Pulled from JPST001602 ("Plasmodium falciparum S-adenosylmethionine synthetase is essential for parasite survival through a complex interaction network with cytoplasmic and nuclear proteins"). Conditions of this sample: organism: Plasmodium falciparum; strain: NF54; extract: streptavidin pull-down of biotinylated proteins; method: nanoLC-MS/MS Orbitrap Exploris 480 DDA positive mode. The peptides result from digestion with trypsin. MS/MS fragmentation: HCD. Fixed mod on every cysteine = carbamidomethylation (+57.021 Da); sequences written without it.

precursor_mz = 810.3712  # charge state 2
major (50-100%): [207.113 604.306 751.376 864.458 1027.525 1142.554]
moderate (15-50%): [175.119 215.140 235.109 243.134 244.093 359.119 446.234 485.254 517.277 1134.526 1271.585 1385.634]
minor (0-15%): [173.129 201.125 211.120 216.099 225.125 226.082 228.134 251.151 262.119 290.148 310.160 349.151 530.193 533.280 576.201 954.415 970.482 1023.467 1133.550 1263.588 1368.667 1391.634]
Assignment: SFNEDYLFSAGVDR - very strong
Elemental formula: C72H102N18O25; Monoisotopic mass: 1618.7264 Da; Error: +0.9 ppm; Cleavages seen: 11 of 13; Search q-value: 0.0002; Residues the ladder does not order: S1-F2, G11-V12
Marked peaks:
y1	175.119
a2	207.113
internal SAG	216.099
internal NE-H2O	226.082
internal AGV	228.134
b2	235.109
internal NE	244.093
internal FN	262.119
y2	290.148
b3	349.151
internal NED	359.119
y4	446.234
y5	517.277
b5-NH3	576.201
y6	604.306
y7	751.376
y8	864.458
y9	1027.525
y10	1142.554
y11	1271.585
y12	1385.634